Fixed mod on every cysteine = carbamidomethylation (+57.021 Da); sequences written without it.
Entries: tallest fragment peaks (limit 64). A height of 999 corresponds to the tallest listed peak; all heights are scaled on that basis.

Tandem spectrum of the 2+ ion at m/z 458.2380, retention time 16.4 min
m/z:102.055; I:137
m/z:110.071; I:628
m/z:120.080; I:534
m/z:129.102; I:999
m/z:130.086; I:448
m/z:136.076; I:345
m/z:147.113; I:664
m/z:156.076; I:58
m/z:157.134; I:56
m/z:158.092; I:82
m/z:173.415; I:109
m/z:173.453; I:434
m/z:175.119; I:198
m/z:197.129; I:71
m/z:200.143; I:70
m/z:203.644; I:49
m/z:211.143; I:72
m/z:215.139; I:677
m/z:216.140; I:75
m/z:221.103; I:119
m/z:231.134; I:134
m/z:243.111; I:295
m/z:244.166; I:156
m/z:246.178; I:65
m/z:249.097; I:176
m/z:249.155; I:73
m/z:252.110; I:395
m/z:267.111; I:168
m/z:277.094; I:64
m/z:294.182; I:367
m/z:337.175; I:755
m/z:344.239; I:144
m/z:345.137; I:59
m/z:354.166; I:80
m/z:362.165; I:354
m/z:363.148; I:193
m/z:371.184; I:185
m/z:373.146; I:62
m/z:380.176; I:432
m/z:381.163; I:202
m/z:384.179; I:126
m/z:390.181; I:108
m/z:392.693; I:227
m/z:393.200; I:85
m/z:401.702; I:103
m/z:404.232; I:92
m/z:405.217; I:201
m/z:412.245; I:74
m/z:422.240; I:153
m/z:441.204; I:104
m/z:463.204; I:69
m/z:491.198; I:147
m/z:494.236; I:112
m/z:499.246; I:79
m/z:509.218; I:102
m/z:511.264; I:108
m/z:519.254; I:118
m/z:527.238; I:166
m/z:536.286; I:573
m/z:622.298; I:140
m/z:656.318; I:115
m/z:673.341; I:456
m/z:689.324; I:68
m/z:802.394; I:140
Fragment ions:
* 147.113 = y1 +K
* 294.182 = y2 +F
* 422.240 = y3 +Q
* 536.286 = y4 +N
* 673.341 = y5 +H
* 337.175 = y5++
* 802.394 = y6 +E
* 401.702 = y6++
* 494.236 = b4
* 622.298 = b5 +Q
* 129.102 = y1-H2O
* 130.086 = y1-NH3
* 404.232 = y3-H2O
* 405.217 = y3-NH3
* 519.254 = y4-NH3
* 656.318 = y5-NH3
* 392.693 = y6-H2O++
* 215.139 = a2
* 243.111 = int(NQ)
* 249.097 = int(EH-H2O)
* 252.110 = int(HN)
* 267.111 = int(EH)
* 390.181 = int(NQF)
* 527.238 = int(HNQF)
* 102.055 = immonium E
* 110.071 = immonium H
* 120.080 = immonium F
* 216.140 = a2 M+1
Proposed peptide: LEHNQFK (confidence 99%)
Mods: none; Molecular formula: C41H62N12O12; Calculated monoisotopic mass: 914.4610 Da; Precursor error: +0.5 ppm; Intensity explained: 65%; Protein's organism: Fusobacterium nucleatum

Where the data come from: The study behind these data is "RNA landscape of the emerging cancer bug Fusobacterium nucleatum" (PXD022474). Source organism: Fusobacterium nucleatum subsp. nucleatum ATCC 23726. Experimental condition: strain: ATCC 23726. Digest: trypsin. The fragmentation method was HCD, and the measurements were made on Orbitrap Fusion.